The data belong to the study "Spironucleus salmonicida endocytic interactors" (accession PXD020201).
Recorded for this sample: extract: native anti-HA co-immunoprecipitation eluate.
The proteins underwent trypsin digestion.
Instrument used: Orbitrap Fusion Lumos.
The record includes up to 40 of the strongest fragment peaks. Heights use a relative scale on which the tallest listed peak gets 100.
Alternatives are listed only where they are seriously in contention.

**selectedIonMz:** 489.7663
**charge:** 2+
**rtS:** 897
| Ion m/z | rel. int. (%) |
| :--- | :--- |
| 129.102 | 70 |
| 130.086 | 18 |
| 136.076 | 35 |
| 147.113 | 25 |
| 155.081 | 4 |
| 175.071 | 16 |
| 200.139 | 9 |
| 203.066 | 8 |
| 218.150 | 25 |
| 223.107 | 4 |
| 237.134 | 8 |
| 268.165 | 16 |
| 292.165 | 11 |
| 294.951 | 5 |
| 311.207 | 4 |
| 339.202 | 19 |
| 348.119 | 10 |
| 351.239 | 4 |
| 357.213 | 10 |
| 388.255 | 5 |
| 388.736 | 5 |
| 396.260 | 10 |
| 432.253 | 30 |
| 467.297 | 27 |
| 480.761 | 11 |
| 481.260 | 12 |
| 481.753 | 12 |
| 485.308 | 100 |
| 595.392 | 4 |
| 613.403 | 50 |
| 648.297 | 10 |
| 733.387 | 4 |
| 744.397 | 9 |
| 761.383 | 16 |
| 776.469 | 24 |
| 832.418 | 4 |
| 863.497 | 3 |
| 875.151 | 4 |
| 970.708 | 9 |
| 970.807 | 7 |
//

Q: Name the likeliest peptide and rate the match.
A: DSYKPGIAK (secure)

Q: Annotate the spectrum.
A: 485.31 y5 | 129.10 y1-H2O | 613.40 y6 | 136.08 imm Y | 432.25 y8++ | 147.11 y1 | 218.15 y2 | 776.47 y7 | 339.20 int PGIA | 130.09 y1-NH3 | 268.17 int PGI | 175.07 a2 | 761.38 b7 | 481.26 precursor-H2O++ isotope | 480.76 precursor-H2O++ | 292.17 int YK | 648.30 b6 | 396.26 int KPGI | 348.12 b3-H2O | 200.14 y2-H2O | 203.07 b2 | 388.74 y7++ | 388.26 y4 | 832.42 b8 | 733.39 a7 | 155.08 int PG | 863.50 y8

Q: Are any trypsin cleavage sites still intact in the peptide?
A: No missed sites.

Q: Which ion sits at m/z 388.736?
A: At m/z 388.736: y7++, corresponding to the last 7 residues (YKPGIAK), charge 2+.

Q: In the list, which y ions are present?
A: y1, y2, y4, y5, y6, y7 and y8.